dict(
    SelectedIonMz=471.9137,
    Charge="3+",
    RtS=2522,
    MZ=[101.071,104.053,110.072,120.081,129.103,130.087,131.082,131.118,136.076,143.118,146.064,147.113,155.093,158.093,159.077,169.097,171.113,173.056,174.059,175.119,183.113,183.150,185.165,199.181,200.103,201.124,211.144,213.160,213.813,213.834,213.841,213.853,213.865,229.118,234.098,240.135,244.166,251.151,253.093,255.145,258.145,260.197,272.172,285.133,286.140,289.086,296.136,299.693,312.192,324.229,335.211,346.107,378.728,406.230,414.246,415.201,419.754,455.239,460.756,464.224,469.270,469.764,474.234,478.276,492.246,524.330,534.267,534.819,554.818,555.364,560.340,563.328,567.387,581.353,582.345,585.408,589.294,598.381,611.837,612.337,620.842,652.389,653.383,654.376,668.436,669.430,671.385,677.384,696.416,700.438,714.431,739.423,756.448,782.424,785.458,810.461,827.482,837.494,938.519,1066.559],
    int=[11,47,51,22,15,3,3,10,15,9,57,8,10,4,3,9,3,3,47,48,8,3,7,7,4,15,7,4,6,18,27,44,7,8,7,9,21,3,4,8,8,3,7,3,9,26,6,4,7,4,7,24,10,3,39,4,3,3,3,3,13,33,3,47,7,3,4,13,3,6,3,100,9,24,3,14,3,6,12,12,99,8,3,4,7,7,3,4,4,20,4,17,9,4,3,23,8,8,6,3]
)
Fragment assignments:
y1 +R 175.119
y5 598.381
y5^2+ 299.693
y6^2+ +A 335.211
y7 +S 756.448
y7^2+ 378.728
y8 +A 827.482
y8^2+ 414.246
y9^2+ +Q 478.276
y10^2+ +L 534.819
y11^2+ +G 563.328
y12^2+ +D 620.842
b1 +[Acetyl]-M 174.059
b2 +D 289.086
b3 +G 346.107
y1-NH3 158.093
y4-NH3 524.330
y5-NH3 581.353
y6-NH3 652.389
y7-NH3 739.423
y8-NH3 810.461
y9-NH3 938.519
y9-H2O^2+ 469.270
y9-NH3^2+ 469.764
y11-NH3^2+ 554.818
y12-H2O^2+ 611.837
a1 146.064
internal AS-CO 131.082
internal GL-CO 143.118
internal AS 159.077
internal GL 171.113
internal DG 173.056
internal PL-CO 183.150
internal QA 200.103
internal PL 211.144
internal DGL 286.140
imm. Q 101.071
imm. M 104.053
y12-H2O^2+ 13C 612.337
Proposed peptides:
* [Acetyl]-MDGLQASAGPLRR (99%)
Formula: C58H100N20O19S; Calculated monoisotopic mass: 1412.7194 Da; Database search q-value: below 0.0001; From protein: Ribosomal oxygenase 1 (RIOX1, Q9H6W3); Order not shown by the fragments: G9-R12

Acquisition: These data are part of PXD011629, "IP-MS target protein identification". Monoclonal antibodies were used to immunoprecipitate their target proteins from cell culture extracts, maize or zebrafish tissue lysates. The specific bands, identified by comparison with a negative antibody control on SDS-PAGE and Western blot, were excised and analysed by LC-MS/MS to identify the antigen. Conditions of this sample: material: SDS-PAGE gel band of immunoprecipitate; treatment: immunoprecipitation with monoclonal antibody; extract: antibody pull-down, in-gel digest. Proteolytic enzyme: trypsin. The method of fragmentation was HCD.